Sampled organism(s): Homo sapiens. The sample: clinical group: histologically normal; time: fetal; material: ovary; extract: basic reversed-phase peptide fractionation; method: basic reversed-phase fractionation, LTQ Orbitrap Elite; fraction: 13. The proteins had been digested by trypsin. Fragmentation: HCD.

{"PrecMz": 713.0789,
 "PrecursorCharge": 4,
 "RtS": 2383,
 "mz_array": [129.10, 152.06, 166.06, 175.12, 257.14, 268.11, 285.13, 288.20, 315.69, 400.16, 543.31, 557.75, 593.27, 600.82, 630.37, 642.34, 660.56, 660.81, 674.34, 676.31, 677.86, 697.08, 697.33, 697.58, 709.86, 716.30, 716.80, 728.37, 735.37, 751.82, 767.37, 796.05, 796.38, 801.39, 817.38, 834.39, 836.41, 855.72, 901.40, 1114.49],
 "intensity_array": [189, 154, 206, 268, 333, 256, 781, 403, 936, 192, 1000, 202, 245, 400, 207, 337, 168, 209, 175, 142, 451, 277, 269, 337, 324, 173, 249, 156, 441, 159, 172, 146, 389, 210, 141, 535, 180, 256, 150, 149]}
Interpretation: FHDKRDAEDAMDAM(+15.99)DGAVLDGRELR
Assignment confidence: high
Error: -0.1 ppm; Explained intensity: 77%; Bond coverage: 13 of 24; Protein: Serine/arginine-rich splicing factor 2 (SRSF2, Q01130); Organism: Homo sapiens; Neutral mass: 2848.286 Da; Order taken from the database: K4-D9, G16-D20, G21-E23
Assigned peaks: 175.12 y1; 257.14 a2; 285.13 b2; 288.20 y2; 315.69 y5^2; 400.16 b3; 543.31 y10^2; 557.75 b9^2; 593.27 b10^2; 600.82 y11^2; 630.37 y5; 642.34 y12-64^2; 674.34 y12^2; 676.31 y24^4; 677.86 y13-64^2; 697.08 precursor-64^4; 697.33 precursor-64^4 isotope; 697.58 precursor-64^4 2nd isotope; 709.86 y13^2; 716.30 b12^2; 716.80 b12^2 isotope; 728.37 y6-17; 735.37 y14-64^2; 751.82 b13^2; 767.37 y14^2; 817.38 y22^3; 855.72 y23^3; 1114.49 b9